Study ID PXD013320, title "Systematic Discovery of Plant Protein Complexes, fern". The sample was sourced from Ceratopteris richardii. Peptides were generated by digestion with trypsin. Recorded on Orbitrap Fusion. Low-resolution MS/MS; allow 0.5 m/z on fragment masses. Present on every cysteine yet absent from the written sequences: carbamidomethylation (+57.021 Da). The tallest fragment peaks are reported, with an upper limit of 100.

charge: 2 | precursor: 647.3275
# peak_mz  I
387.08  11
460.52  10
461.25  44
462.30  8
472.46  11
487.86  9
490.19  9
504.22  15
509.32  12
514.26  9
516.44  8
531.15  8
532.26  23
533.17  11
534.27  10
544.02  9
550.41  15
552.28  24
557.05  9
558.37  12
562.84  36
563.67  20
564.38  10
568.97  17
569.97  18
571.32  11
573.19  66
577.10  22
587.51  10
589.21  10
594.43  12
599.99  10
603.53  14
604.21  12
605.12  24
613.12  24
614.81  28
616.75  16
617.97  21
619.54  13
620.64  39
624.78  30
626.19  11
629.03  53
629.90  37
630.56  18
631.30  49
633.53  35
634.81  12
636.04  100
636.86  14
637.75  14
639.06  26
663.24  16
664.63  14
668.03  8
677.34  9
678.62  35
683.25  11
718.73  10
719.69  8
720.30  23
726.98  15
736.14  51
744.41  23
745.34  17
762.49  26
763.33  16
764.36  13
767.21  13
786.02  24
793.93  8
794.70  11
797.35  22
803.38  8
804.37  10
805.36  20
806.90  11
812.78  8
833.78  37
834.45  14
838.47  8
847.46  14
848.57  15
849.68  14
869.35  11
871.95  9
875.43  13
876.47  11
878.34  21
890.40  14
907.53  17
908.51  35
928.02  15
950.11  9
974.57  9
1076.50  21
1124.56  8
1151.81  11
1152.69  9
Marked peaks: 461.25 -> y_4, 532.26 -> y_5 +A, 631.30 -> y_6 +V, 744.41 -> y_7 +I, 907.53 -> y_8 +Y, 387.08 -> b_4, 663.24 -> b_6 +YI, 890.40 -> b_9 +VAG, 1076.50 -> b_10 +W, 514.26 -> y_5-H2O, 462.30 -> y_4 M+1
Assignment: AADEYIVAGWAK
Chance of being right: 0.99
Precursor error: +0.3 ppm | Explained intensity: 13% | Source protein: GST N-terminal domain-containing protein (KP509_22G075700, A0A8T2S6J9) | Position in protein: 277-288 | Organism: Ceratopteris richardii | Observed mass: 1292.640 Da